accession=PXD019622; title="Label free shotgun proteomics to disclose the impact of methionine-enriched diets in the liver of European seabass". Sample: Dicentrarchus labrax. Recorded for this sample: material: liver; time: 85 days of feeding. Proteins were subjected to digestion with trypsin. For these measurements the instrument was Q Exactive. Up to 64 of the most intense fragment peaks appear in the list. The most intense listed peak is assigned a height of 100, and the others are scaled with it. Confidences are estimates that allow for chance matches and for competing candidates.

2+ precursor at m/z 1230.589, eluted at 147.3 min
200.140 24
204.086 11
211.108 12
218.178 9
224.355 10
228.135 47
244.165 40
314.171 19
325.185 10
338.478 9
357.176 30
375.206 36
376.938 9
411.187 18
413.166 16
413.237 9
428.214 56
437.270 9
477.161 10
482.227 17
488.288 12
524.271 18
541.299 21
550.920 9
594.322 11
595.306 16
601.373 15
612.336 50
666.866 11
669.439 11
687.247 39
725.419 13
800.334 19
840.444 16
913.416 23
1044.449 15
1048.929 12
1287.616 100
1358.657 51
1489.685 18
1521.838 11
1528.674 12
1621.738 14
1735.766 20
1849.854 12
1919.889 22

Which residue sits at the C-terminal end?
Lysine, i.e. K.

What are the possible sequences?
NLEALALDMMAPEDTEDLIMPK (99%)

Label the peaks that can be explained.
a2 at 200.14, b2-NH3 at 211.11, b2 at 228.14, y2 at 244.17, internal LEA at 314.17, b3 at 357.18, y3 at 375.21, b4-NH3 at 411.19, internal APED at 413.17, internal LALD at 413.24, b4 at 428.21, y4 at 488.29, b5-NH3 at 524.27, b5 at 541.30, b6-H2O at 594.32, b6-NH3 at 595.31, y5 at 601.37, b6 at 612.34, internal PEDTED at 687.25, b7 at 725.42, b8 at 840.44, y11 at 1287.62, y12 at 1358.66, y13 at 1489.69, y15 at 1735.77, y17 at 1919.89

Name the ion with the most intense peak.
What appears at m/z 1287.616 is y11, namely the last 11 residues (PEDTEDLIMPK), charge 1+.